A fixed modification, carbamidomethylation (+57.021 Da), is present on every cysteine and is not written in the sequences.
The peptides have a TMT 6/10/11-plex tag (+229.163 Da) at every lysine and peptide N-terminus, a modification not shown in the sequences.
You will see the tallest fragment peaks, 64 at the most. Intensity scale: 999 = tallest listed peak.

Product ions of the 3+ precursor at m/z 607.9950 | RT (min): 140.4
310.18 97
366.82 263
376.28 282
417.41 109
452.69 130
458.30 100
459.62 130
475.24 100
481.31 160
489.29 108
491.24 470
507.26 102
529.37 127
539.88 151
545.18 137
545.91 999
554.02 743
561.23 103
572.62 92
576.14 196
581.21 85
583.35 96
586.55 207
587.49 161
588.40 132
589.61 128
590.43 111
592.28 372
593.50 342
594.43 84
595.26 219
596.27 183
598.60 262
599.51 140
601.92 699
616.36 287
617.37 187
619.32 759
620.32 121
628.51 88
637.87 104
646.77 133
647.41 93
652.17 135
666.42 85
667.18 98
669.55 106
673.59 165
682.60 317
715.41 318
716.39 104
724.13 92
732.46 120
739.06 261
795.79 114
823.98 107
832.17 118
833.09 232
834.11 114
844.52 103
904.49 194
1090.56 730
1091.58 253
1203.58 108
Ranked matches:
* NFINDAGEIQDK [near certain, 99%]
Mods: only the fixed ones
Monoisotopic mass: 1820.9674 Da
Error: -2.3 ppm
Share of listed intensity explained: 42%
Cleavages seen: 5 of 11
Observed mass: 1820.963 Da
Stretches of unproven order: N1-A6, Q10-D11
Peak identities:
310.18  y3++
366.82  y4++
376.28  y1
452.69  b6++
459.62  y6++
481.31  b7++
491.24  y2 or b2
545.91  b8++
601.92  parent-H2O+++
619.32  y3
620.32  y3 iso1
666.42  y10++ or b10++
732.46  y4
904.49  b6
1090.56  b8
1091.58  b8 iso1
1203.58  b9

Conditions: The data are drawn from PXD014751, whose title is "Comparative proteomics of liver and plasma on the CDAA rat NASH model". The biological source of the sample is Rattus norvegicus. Sample details: strain: Han Wistar (RjHan:WI); time: 12 weeks on diet; diet: CDAA and CSAA animals mixed in one TMT plex. Protease for the digest: trypsin. Instrument: Orbitrap Fusion Lumos; fragmentation: CID. The fragment scans are low resolution (about ±0.5 m/z).